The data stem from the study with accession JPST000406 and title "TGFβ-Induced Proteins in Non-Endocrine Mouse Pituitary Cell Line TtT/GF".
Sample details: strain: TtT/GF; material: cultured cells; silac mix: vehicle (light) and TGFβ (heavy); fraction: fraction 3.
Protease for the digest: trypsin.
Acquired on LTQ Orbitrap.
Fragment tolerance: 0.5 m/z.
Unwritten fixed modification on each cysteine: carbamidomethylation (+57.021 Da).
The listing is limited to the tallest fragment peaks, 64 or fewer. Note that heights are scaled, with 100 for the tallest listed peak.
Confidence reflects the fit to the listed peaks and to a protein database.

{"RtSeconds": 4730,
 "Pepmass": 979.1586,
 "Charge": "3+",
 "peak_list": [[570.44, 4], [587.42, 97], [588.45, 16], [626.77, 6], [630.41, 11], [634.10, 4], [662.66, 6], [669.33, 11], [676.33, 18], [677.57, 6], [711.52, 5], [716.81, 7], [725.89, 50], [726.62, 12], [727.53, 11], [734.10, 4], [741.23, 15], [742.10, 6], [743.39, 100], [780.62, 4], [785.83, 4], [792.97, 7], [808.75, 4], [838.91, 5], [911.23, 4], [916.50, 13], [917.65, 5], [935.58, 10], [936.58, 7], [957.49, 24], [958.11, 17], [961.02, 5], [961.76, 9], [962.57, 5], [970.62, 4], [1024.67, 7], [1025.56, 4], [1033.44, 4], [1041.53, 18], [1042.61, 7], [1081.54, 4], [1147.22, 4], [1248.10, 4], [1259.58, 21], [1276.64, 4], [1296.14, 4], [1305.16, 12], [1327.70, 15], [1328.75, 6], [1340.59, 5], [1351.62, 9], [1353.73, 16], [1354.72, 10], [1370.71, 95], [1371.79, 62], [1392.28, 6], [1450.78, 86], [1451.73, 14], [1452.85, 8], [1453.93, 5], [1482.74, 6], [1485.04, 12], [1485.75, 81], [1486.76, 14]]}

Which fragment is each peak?
630.41 -> y11++; 676.33 -> b14++; 725.89 -> b15++; 743.39 -> y13++; 838.91 -> b17++; 911.23 -> y16++; 1033.44 -> y9; 1081.54 -> y19++; 1147.22 -> y20++; 1248.10 -> y22++; 1259.58 -> y11; 1276.64 -> y23++; 1305.16 -> y24++; 1327.70 -> b26++; 1340.59 -> y25++; 1351.62 -> b14; 1370.71 -> y12-H2O; 1371.79 -> y12-H2O iso1; 1392.28 -> b27++; 1450.78 -> b15; 1451.73 -> b15 iso1; 1485.75 -> y13; 1486.76 -> y13 iso1

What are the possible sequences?
- AALAGGTTMIIDHVVPEPESSLTEAYEK(+6), almost certain, 99%

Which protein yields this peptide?
Dihydropyrimidinase-related protein 3 (Dpysl3, Q62188), residues 95 to 122.

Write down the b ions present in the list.
b14, b15, b17, b26 and b27.

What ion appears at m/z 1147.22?
The peak at m/z 1147.22 is y20++: the last 20 residues (MIIDHVVPEPESSLTEAYEK), charge 2+.